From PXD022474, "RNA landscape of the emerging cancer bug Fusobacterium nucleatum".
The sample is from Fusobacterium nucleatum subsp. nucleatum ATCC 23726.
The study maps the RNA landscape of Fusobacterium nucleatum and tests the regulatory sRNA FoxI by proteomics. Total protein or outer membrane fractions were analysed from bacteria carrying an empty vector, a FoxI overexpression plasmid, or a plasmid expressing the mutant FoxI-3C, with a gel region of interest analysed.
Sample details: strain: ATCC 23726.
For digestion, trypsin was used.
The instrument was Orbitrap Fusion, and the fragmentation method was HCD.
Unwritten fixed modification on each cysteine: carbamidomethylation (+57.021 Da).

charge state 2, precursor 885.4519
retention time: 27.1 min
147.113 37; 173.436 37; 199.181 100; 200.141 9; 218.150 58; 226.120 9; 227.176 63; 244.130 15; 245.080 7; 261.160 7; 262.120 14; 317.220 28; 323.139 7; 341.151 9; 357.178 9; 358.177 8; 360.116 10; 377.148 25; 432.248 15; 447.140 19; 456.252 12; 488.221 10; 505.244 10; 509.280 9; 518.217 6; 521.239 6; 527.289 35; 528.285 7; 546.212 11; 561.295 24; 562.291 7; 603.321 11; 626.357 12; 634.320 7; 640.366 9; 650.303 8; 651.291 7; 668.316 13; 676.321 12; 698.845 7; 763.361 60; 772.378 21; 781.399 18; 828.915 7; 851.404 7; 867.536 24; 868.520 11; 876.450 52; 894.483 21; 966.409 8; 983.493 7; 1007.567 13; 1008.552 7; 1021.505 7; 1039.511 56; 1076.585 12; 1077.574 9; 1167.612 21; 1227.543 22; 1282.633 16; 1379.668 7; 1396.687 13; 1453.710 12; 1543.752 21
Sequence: IIFNDKYISDEDVAK, 99%
Cleavages seen: 14 of 14; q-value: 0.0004; From protein: Dihydrofolate synthase/folylpolyglutamate synthase (folC, D5RA58); Organism: Fusobacterium nucleatum; Observed mass: 1768.889 Da
Annotation: [(147.113, "y1+"), (218.150, "y2+"), (317.220, "y3+"), (432.248, "y4+"), (561.295, "y5+"), (676.321, "y6+"), (763.361, "y7+"), (1039.511, "y9+"), (1167.612, "y10+"), (1282.633, "y11+"), (1396.687, "y12+"), (698.845, "y12++"), (1543.752, "y13+"), (772.378, "y13++"), (828.915, "y14++"), (227.176, "b2+"), (603.321, "b5+"), (894.483, "b7+"), (1007.567, "b8+"), (1453.710, "b12+"), (200.141, "y2-H2O+"), (1021.505, "y9-H2O+"), (1379.668, "y12-NH3+"), (1076.585, "b9-H2O+"), (1077.574, "b9-NH3+"), (199.181, "a2+"), (876.450, "prec-H2O++"), (245.080, "int(DE)"), (262.120, "int(FN)"), (358.177, "int(NDK)"), (377.148, "int(FND)"), (447.140, "int(SDED)"), (505.244, "int(FNDK)"), (521.239, "int(NDKY)")]